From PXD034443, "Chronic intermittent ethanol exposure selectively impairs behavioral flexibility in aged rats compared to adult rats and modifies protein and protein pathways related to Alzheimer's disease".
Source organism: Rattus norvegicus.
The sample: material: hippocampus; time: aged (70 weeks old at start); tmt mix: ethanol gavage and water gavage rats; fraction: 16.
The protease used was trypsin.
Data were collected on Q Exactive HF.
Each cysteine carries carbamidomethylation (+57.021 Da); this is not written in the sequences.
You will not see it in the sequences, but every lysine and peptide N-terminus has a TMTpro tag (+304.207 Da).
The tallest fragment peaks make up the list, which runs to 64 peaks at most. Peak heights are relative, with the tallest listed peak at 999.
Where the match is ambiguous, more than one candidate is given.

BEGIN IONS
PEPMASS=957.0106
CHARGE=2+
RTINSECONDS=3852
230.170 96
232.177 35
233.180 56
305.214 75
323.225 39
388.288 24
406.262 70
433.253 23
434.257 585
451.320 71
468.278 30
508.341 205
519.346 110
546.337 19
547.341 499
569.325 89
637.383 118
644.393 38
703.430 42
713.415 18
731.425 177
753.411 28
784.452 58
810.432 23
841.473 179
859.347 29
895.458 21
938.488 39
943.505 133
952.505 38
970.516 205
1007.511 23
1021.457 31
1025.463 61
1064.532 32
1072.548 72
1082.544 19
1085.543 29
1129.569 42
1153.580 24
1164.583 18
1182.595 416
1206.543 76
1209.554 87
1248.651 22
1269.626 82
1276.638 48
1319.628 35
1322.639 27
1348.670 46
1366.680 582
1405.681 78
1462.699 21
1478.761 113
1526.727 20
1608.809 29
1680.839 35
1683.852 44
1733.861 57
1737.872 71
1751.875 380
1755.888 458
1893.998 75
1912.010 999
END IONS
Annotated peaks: {"intact tag": 305.21, "a(1)": 406.26, "b(1)": 434.26, "y(1)": 451.32, "y(2)": 508.34, "a(2)": 519.35, "b(2)": 547.34, "y(3)": 637.38, "b(3)": 644.39, "a(4)": 703.43, "b(4)-H2O": 713.42, "b(4)": 731.43, "y(4)": 784.45, "y(5)": 841.47, "b(6)": 943.51, "y(6)-H2O": 952.51, "y(6)": 970.52, "b(7)": 1072.55, "y(7)": 1085.54, "b(8)": 1129.57, "y(8)-H2O": 1164.58, "y(8)": 1182.60, "y(9)": 1269.63, "b(9)": 1276.64, "y(10)-H2O": 1348.67, "y(10)": 1366.68, "b(10)": 1405.68, "b(11)": 1462.70}
Putative IDs: {"ELPSPDEGFEGK": "high, 99%"}
Modified residues: only the fixed ones
Elemental formula: C73[13C]14H135N15[15N]4O28
Matched intensity: 55%
Bond coverage: 11 of 11
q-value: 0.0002
Protein match: Glutamate carboxypeptidase 2 (Folh1, P70627)
Location: 482-493
Species: Rattus norvegicus
Neutral mass: 1912.007 Da